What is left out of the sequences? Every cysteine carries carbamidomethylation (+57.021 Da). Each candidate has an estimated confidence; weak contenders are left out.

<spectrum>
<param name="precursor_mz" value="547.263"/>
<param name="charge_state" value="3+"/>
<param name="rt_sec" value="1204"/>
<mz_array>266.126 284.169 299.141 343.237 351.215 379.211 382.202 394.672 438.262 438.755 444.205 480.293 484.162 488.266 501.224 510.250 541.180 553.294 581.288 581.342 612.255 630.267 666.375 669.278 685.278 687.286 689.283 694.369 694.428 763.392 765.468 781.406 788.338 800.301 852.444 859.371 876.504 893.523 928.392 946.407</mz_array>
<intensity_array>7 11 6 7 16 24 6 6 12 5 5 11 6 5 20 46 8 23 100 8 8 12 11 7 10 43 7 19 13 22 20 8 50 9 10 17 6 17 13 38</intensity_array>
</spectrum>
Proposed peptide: HAGLMAISATGEGCHK
Estimated confidence: tentative
Other possibilities: HAGLMALSATGEGCHK, tentative
The sequence fits with Ile and with Leu.
Measured neutral mass: 1638.767 Da
Peaks accounted for (top candidate):
581.288	b6
788.338	y7
510.250	b5
687.286	y6
946.407	y9
379.211	b4
553.294	a6
763.392	b8-18
501.224	y4
694.369	b7
859.371	y8
351.215	a4
928.392	y9-18
630.267	y5
666.375	a7
284.169	y2
852.444	b9
781.406	b8
612.255	y5-18
266.126	b3
669.278	y6-18
394.672	y7^2
382.202	b8-18^2
484.162	internal-EGCH
444.205	y3

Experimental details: The sample derives from Adineta vaga. Conditions of this sample: material: whole animal soluble protein extract. Cleaved with trypsin. The mass spectrometer used for acquisition was timsTOF Pro.